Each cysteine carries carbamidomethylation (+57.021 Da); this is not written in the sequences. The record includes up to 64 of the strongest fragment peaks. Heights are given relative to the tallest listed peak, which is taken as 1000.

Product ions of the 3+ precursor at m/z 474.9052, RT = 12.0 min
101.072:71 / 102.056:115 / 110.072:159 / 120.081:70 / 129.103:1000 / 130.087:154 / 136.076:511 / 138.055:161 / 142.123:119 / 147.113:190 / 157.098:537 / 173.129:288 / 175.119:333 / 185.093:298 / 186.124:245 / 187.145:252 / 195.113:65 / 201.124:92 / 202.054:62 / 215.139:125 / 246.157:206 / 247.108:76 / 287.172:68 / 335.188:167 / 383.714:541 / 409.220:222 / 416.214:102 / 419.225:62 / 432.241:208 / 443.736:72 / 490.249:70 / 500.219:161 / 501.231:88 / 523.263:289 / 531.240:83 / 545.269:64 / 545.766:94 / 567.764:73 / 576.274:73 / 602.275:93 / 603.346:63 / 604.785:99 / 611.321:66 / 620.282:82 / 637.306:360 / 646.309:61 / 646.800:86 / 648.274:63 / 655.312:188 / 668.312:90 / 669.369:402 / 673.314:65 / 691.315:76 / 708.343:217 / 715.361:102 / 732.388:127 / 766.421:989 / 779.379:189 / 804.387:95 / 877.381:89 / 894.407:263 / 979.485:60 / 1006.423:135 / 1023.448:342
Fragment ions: 175.119 = y(1)+, 246.157 = y(2)+, 409.220 = y(3)+, 523.263 = y(4)+, 637.306 = y(5)+, 708.343 = y(6)+, 779.379 = y(7)+, 894.407 = y(8)+, 1023.448 = y(9)+, 576.274 = y(10)++, 604.785 = y(11)++, 655.312 = y(12)++, 215.139 = b(2)+, 715.361 = b(7)+, 620.282 = y(5)-NH3+, 691.315 = y(6)-NH3+, 877.381 = y(8)-NH3+, 1006.423 = y(9)-NH3+, 567.764 = y(10)-NH3++, 646.309 = y(12)-H2O++, 646.800 = y(12)-NH3++, 187.145 = a(2)+, 287.172 = internal-TGK, 416.214 = internal-TGKE, 102.056 = E immonium, 136.076 = Y immonium
Shortlist:
#1 LTGKEDAANNYAR - 0.50
#2 ITGKEDAANNYAR - 0.50
Observed mass: 1421.694 Da

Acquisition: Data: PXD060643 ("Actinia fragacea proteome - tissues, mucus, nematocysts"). Taxonomy: Actinia fragacea. Conditions of this sample: extract: SDT buffer protein extract, trypsin digest. The peptides result from digestion with trypsin. Note that the data were acquired on Q Exactive HF with HCD fragmentation.